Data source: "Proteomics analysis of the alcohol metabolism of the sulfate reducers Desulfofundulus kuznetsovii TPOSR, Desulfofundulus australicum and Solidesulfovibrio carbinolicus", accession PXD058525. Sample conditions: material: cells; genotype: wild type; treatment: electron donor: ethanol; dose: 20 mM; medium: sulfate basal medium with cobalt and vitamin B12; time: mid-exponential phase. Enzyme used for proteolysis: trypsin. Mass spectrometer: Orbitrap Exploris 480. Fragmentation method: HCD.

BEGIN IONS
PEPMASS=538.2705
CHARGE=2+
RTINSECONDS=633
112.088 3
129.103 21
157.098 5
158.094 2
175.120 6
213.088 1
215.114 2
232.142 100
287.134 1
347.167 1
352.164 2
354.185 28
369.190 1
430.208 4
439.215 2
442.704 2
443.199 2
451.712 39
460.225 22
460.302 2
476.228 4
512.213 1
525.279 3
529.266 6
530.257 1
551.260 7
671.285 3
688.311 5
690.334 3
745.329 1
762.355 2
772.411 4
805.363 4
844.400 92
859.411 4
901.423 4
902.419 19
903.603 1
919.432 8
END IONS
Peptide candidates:
#1 GVPDRGFDGR, probability 99%
Mods: none; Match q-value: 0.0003; Measured neutral mass: 1074.526 Da; Residues whose order the peaks leave open: G1-V2, P3-D4, G6-F7
Marked peaks: 175.120 is y1 | 232.142 is y2 | 347.167 is y3 | 551.260 is y5 | 354.185 is y6++ | 460.225 is y8++ | 157.098 is b2 | 525.279 is b5 | 844.400 is b8 | 901.423 is b9 | 158.094 is y1-NH3 | 215.114 is y2-NH3 | 476.228 is y4-H2O | 690.334 is y6-NH3 | 805.363 is y7-NH3 | 902.419 is y8-NH3 | 451.712 is y8-NH3++ | 442.704 is b9-NH3++ | 129.103 is a2 | 529.266 is precursor-H2O++ | 213.088 is internal-PD | 369.190 is internal-PDR | 688.311 is internal-PDRGFD | 112.088 is imm R-NH3